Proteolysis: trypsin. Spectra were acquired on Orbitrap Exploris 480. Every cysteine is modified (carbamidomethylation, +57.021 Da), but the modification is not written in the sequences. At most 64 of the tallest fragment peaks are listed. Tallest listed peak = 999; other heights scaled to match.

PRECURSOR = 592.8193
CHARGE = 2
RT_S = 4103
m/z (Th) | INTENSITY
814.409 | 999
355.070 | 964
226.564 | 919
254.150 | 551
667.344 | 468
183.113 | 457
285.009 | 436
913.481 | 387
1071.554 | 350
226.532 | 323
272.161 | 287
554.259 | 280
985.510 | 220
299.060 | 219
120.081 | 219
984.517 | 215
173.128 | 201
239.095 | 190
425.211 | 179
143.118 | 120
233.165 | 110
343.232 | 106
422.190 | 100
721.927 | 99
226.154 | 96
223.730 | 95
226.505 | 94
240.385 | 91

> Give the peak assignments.
120.081 [immonium F] | 173.128 [a2] | 183.113 [b2-18] | 254.150 [b3-18] | 272.161 [b3] | 425.211 [y3] | 554.259 [y4] | 667.344 [y5] | 814.409 [y6] | 913.481 [y7] | 984.517 [y8] | 1071.554 [y9]

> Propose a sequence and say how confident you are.
LSAVFLEYSR
Confidence: firm, 99%

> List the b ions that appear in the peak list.
b3.

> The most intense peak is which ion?
m/z 814.409 represents y6, namely the last 6 residues (FLEYSR), charge 1+.

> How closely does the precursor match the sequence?
That is an error of +0.3 ppm, since the calculated m/z is 592.8191.

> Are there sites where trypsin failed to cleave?
Count: 0.